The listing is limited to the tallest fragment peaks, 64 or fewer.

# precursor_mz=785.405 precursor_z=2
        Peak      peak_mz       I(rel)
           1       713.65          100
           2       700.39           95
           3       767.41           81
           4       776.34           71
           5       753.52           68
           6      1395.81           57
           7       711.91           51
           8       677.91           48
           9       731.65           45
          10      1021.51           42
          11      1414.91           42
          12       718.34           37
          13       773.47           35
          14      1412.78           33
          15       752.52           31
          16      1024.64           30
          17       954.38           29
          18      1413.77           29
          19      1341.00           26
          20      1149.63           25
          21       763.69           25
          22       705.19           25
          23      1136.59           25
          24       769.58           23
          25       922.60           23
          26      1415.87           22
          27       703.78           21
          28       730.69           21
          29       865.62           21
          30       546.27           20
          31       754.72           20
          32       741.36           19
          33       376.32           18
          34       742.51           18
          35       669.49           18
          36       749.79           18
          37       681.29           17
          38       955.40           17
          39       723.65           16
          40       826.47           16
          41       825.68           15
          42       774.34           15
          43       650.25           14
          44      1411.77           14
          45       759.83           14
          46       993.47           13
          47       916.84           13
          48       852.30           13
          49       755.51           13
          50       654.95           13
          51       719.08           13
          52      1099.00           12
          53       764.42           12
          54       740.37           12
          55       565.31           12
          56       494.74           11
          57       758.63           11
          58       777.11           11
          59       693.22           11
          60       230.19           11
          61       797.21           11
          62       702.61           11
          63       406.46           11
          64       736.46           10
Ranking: {"(+229.16)-GFGGK(+42.01)FGVQMDR": 0.99}
Modifications: a TMT 6/10/11-plex tag on the N-terminus and acetylation on K5; Molecular formula: C67[13C]4H109N18[15N]O19S; Bond coverage: 7 of 11; Observed mass: 1568.795 Da
Fragment annotation: {"b5-H2O": 700.39, "parent-H2O^2": 776.34, "b11": 1395.81, "b8": 1021.51, "b5": 718.34, "b9": 1149.63, "y6": 705.19, "y10": 1136.59, "b7": 922.60, "b6": 865.62, "y7": 852.30, "a2": 406.46}

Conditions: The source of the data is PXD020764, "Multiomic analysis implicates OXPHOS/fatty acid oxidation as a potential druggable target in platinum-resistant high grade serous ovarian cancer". Organism of origin: Homo sapiens. Recorded for this sample: material: cells; health: high grade serous ovarian cancer; extract: acetyl-lysine peptide enrichment (acetylome); multiplexed conditions: cell line pairs (platinum-sensitive and resistant), carboplatin 8 h, 24 h or vehicle, plus bridge channel. Protein cleavage by trypsin. Instrument and fragmentation method: Orbitrap Fusion, CID. The fragment scans are low resolution (about ±0.5 m/z).